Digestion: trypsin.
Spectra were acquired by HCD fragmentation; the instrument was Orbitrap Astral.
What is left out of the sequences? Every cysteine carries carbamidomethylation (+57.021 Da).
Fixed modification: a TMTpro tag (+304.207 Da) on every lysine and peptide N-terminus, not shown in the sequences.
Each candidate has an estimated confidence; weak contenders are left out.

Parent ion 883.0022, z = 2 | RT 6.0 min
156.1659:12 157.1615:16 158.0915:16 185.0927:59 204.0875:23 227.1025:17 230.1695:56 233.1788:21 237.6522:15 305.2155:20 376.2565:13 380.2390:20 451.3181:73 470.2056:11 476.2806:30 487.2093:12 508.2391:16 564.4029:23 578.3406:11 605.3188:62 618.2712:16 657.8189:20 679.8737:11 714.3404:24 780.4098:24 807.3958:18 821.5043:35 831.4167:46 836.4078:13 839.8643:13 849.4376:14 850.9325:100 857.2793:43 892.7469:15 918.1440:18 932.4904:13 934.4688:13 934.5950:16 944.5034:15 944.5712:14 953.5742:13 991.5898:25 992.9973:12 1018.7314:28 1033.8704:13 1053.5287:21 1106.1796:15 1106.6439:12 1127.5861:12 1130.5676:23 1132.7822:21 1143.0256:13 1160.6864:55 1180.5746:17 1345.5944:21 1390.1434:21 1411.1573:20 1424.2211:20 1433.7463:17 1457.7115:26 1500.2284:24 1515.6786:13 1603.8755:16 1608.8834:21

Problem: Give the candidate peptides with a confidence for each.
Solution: GNEPEIGEALK
Posterior probability: 99%
Other candidates: -

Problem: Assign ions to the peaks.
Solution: tag ion = 305.2155, y1 = 451.3181, b2 = 476.2806, y2 = 564.4029, b3 = 605.3188, y5 = 821.5043, b5 = 831.4167, y6 = 934.5950, b6 = 944.5034, b8 = 1130.5676, y8 = 1160.6864

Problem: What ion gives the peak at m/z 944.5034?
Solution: m/z 944.5034 is assigned as b6, that is, the first 6 residues (GNEPEI), charge 1+.